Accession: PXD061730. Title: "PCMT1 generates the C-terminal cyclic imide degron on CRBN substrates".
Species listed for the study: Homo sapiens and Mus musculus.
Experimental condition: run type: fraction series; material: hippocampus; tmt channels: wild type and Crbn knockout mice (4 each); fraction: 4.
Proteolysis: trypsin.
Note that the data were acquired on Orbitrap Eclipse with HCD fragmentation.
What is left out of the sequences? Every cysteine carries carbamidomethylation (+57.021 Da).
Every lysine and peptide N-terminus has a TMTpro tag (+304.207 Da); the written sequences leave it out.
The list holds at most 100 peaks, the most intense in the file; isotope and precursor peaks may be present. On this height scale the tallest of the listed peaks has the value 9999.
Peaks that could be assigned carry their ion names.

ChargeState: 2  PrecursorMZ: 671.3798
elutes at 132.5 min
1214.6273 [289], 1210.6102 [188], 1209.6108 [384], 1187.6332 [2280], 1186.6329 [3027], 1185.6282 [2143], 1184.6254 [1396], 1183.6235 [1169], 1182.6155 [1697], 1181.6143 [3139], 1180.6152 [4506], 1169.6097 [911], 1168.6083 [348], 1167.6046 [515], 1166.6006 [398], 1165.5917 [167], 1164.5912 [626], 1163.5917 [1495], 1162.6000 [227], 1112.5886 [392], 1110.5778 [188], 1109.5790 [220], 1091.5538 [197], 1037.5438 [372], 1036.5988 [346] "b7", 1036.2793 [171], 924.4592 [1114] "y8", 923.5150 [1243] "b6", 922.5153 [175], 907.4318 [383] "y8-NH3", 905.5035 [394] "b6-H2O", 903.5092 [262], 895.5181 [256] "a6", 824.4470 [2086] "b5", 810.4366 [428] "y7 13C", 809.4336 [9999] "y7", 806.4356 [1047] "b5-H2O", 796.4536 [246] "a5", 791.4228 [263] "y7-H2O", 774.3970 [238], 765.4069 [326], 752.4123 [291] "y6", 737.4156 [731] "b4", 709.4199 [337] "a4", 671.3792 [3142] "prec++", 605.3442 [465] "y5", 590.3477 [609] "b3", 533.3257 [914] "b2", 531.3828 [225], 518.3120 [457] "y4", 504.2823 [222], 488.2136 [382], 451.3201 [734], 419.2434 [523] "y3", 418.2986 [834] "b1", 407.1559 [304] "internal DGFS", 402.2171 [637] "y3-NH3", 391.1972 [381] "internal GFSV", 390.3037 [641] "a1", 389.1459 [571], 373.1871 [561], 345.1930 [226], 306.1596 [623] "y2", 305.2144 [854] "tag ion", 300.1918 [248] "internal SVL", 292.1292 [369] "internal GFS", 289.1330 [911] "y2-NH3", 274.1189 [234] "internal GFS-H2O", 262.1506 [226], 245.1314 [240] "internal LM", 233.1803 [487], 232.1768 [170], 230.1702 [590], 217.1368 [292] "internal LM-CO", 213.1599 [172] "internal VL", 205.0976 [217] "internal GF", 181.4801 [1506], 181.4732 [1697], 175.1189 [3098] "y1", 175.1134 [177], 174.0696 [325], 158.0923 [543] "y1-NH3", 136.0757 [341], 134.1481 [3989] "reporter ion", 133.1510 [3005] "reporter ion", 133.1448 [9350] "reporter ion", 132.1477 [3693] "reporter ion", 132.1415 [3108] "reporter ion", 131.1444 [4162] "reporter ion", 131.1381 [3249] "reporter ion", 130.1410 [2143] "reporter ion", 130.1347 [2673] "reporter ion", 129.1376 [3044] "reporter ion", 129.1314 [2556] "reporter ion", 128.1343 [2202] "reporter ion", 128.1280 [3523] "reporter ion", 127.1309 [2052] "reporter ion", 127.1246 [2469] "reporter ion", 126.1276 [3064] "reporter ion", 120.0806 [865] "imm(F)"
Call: LDGFSVLMR
Match probability: 0.99
PTMs: only the fixed ones
Explained intensity: 72%
Bond coverage: 8 of 8
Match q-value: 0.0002
Stretches of unproven order: none